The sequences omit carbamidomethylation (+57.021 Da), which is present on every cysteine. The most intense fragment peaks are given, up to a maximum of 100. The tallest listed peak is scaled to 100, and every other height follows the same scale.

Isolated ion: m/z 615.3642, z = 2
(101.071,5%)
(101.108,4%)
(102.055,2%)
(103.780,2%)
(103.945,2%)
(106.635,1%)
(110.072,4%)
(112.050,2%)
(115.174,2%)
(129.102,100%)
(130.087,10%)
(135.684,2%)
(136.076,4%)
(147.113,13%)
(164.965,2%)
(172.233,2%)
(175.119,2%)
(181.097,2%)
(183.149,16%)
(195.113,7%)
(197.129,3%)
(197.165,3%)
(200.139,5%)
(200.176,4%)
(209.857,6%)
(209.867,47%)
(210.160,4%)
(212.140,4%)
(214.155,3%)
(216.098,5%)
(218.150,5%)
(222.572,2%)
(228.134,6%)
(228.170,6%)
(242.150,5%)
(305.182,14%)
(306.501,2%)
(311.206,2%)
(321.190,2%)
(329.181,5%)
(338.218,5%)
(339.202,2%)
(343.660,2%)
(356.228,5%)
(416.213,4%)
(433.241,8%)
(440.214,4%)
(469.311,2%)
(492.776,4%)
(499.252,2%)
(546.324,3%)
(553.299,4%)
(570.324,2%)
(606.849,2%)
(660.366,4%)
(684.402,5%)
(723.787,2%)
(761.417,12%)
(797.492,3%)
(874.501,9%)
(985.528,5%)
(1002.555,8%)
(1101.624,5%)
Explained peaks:
- y1, 147.113
- y2, 218.150
- y3, 305.182
- y4, 433.241
- y5, 546.324
- y6, 660.366
- y7, 761.417
- y8, 874.501
- y9, 1002.555
- y10, 1101.624
- b2, 228.170
- b3, 356.228
- b4, 469.311
- b6, 684.402
- b7, 797.492
- y1-18, 129.102
- y1-17, 130.087
- y2-18, 200.139
- y4-17, 416.213
- y9-17, 985.528
- y9-18(2+), 492.776
- b2-18, 210.160
- b3-18, 338.218
- b3-17, 339.202
- a1, 101.108
- a2, 200.176
- p-17(2+), 606.849
- int LTN, 329.181
- immonium Q, 101.071
ID: KVQLTNIQSAK
Conf.: 0.99
Mods: none; Chemical formula: C53H96N16O17; Precursor mass error: -0.1 ppm; Residues whose order the peaks leave open: none

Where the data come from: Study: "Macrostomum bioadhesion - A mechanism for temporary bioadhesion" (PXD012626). Taxonomy: Macrostomum lignano. The sample: strain: DV1. Proteins were cut into peptides with trypsin. The instrument in this experiment was Q Exactive; ions were fragmented by HCD.